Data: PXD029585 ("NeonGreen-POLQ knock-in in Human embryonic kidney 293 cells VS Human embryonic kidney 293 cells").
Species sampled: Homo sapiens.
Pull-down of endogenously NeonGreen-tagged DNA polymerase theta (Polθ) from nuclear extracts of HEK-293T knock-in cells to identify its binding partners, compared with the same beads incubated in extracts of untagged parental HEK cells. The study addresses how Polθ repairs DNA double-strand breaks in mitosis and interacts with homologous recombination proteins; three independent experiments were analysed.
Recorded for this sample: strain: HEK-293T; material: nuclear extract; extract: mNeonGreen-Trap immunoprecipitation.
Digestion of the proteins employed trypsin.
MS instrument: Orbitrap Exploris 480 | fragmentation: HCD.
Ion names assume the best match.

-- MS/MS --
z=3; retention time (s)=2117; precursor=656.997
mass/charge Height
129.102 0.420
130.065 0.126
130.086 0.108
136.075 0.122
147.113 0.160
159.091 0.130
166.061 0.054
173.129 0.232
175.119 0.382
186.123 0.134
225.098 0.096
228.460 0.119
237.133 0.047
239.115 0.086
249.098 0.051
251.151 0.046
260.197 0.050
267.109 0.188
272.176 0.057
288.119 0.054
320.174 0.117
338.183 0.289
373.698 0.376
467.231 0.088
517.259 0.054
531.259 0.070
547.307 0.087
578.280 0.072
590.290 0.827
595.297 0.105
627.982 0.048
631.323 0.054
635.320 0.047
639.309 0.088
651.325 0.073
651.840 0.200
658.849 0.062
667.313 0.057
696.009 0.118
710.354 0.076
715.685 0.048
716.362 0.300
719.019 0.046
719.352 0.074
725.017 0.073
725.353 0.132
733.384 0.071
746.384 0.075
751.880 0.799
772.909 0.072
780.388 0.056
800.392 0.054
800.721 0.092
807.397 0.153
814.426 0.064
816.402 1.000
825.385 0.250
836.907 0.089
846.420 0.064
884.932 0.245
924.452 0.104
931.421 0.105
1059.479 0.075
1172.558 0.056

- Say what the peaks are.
  175.119 -> y1 +R, 746.384 -> y6, 373.698 -> y6^2, 595.297 -> y10^2, 651.840 -> y11^2 +L, 716.362 -> y12^2 +E, 751.880 -> y13^2 +A, 816.402 -> y14^2 +E, 884.932 -> y15^2 +H, 590.290 -> y15^3, 627.982 -> y16^3 +L, 338.183 -> b3 +SLH, 780.388 -> b7, 931.421 -> y8-NH3, 1059.479 -> y9-NH3, 1172.558 -> y10-NH3, 807.397 -> y14-H2O^2, 320.174 -> b3-H2O, 825.385 -> b15-NH3^2, 173.129 -> a2, 651.325 -> precursor-NH3^3, 239.115 -> internal HE-CO, 249.098 -> internal HE-H2O, 251.151 -> internal LH, 267.109 -> internal HE

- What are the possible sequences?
  SLHEAELLQSDERASQR
Confidence: confident, 99%
Other candidates: none
Probably co-isolated: SHIRTDDVHAKDNTRPGANSPEM(ox)WSEAIK, charge 5, m/z 656.52; its peaks: 147.113 -> y1, 225.098 -> b2, 260.197 -> y2, 547.307 -> y5, 710.354 -> b6, 733.384 -> y6, 924.452 -> b8